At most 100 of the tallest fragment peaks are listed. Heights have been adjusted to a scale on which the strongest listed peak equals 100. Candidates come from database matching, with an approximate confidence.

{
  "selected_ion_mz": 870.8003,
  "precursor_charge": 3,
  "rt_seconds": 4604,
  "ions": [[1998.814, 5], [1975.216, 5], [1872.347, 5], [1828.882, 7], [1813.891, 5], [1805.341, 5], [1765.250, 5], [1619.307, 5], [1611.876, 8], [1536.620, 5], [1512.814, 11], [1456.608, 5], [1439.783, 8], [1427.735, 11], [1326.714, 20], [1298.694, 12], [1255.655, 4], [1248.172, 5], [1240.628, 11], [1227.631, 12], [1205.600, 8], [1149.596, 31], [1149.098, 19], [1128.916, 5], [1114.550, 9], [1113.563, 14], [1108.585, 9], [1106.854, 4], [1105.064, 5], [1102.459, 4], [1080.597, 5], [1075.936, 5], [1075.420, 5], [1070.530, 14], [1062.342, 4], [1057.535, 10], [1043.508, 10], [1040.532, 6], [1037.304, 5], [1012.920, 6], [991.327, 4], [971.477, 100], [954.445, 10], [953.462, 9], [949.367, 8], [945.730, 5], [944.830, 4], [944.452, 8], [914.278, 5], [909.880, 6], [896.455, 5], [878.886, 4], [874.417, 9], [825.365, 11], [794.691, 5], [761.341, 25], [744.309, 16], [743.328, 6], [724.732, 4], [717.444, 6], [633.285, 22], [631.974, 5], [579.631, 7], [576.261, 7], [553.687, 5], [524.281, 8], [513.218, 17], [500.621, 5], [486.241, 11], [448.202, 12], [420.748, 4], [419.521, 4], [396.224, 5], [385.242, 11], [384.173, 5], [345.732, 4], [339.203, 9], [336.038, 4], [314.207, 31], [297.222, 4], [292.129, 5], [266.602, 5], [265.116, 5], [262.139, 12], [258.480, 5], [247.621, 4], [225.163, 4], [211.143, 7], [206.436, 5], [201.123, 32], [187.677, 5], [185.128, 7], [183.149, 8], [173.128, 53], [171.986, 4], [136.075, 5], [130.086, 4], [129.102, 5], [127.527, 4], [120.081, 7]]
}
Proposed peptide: SLIAFNSDRPGVLGIVPLQGQGEDK
How sure: probable
Mods: none
Elemental formula: C115H188N32O37
Precursor mass error: -0.9 ppm
Explained intensity: 53%
Protein match: Coronin-7 (CORO7, P57737)
Organism: Homo sapiens
Order not fixed by the main ion series: S1-L2, F5-V16, G22-E23, D24-K25
Peaks accounted for: imm. F (120.081) | y1-H2O (129.102) | y1-NH3 (130.086) | a2 (173.128) | internal PL-CO (183.149) | internal IA (185.128) | b2 (201.123) | internal PL (211.143) | y2 (262.139) | b3 (314.207) | internal PLQ (339.203) | b4 (385.242) | internal PLQG (396.224) | y4 (448.202) | y9^2+ (486.241) | internal PLQGQ (524.281) | y5 (576.261) | y6 (633.285) | y7-H2O (743.328) | y7-NH3 (744.309) | y7 (761.341) | y8 (874.417) | y9-H2O (953.462) | y9-NH3 (954.445) | y9 (971.477) | y21-NH3^2+ (1105.064) | y21^2+ (1113.563) | y22^2+ (1149.098) | y22^2+ iso1 (1149.596) | b12-NH3 (1240.628)

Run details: Species of origin: Homo sapiens. Sample details: clinical group: histologically normal; time: adult; material: B cells; extract: basic reversed-phase peptide fractionation; method: basic reversed-phase fractionation, LTQ Orbitrap Elite; fraction: 04. Fragmentation technique: HCD.